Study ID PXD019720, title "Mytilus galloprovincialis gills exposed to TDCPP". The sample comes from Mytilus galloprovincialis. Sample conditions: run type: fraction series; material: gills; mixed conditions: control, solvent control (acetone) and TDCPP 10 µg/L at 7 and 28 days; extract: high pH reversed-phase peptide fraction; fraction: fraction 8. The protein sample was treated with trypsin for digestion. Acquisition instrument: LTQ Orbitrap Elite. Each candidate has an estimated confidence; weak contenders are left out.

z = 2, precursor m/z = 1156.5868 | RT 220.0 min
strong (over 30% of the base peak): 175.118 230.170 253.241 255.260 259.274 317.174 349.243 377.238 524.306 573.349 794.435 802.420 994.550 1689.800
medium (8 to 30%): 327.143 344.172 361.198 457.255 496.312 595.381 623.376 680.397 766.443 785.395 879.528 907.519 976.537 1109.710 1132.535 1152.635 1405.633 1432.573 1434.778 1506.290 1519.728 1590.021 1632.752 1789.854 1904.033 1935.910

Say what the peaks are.
175.118 = y1, 361.198 = y2, 573.349 = y4, 802.420 = y6, 1132.535 = y9, 1405.633 = y11, 1632.752 = y13, 1689.800 = y14, 1935.910 = y16, 377.238 = b1, 524.306 = b2, 623.376 = b3, 680.397 = b4, 794.435 = b5, 907.519 = b6, 994.550 = b7, 344.172 = y2-NH3, 457.255 = y3-NH3, 785.395 = y6-NH3, 976.537 = b7-H2O, 349.243 = a1, 496.312 = a2, 595.381 = a3, 766.443 = a5, 879.528 = a6, 230.170 = whole tag

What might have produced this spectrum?
[TMT6plex]-FFVGNLSWNTDNDVLWR (prob. 0.99)

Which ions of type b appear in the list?
b1, b2, b3, b4, b5, b6 and b7.